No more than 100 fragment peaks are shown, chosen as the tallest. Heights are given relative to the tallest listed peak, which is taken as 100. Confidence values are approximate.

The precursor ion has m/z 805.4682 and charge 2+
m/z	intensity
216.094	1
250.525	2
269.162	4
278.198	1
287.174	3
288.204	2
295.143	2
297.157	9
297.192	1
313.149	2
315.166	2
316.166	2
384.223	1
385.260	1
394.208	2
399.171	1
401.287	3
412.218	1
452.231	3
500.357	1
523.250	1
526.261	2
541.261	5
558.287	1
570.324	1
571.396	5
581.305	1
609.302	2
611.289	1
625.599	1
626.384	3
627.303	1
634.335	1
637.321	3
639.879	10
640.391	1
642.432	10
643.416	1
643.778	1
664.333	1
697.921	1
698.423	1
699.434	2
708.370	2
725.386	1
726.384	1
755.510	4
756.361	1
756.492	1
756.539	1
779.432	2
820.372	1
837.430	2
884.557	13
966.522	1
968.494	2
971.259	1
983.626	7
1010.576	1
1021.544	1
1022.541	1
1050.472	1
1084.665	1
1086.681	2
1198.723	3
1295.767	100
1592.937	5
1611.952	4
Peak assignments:
288.20: y(2) +LR
401.29: y(3) +L
500.36: y(4) +V
571.40: y(5) +A
642.43: y(6) +A
755.51: y(7) +L
884.56: y(8) +E
983.63: y(9) +V
1084.67: y(10) +T
1198.72: y(11) +N
1295.77: y(12) +P
697.92: y(13)++ +V
216.09: b(3) +AGS
315.17: b(4) +V
412.22: b(5) +P
526.26: b(6) +N
627.30: b(7) +T
726.38: b(8) +V
968.49: b(10) +EL
639.88: y(12)-NH3++
297.16: b(4)-H2O
394.21: b(5)-H2O
609.30: b(7)-H2O
708.37: b(8)-H2O
1021.54: b(11)-H2O
384.22: a(5)
313.15: internal PNT
541.26: internal PNTVE
698.42: y(13)++ M+1
1022.54: b(11)-H2O M+1
Proposed peptide: AGSVPNTVELAAVLLR - high
PTMs: none
Monoisotopic mass: 1608.9199 Da
Precursor mass error: +1.2 ppm
Explained intensity: 74%
Bonds covered: 12 of 15
From protein: Chemotaxis protein CheA (cheAI, A0A0H3C5E9)
Location: 77-92
Organism: Caulobacter vibrioides
Measured neutral mass: 1608.922 Da
Order not fixed by the main ion series: A1-S3, L15-R16

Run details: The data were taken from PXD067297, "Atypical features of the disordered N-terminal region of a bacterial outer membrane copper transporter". The sample comes from Caulobacter vibrioides NA1000. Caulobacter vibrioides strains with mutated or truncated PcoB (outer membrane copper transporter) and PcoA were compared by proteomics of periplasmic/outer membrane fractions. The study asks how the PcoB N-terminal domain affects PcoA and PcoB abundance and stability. The proteins underwent trypsin digestion. MS/MS acquired on timsTOF Pro.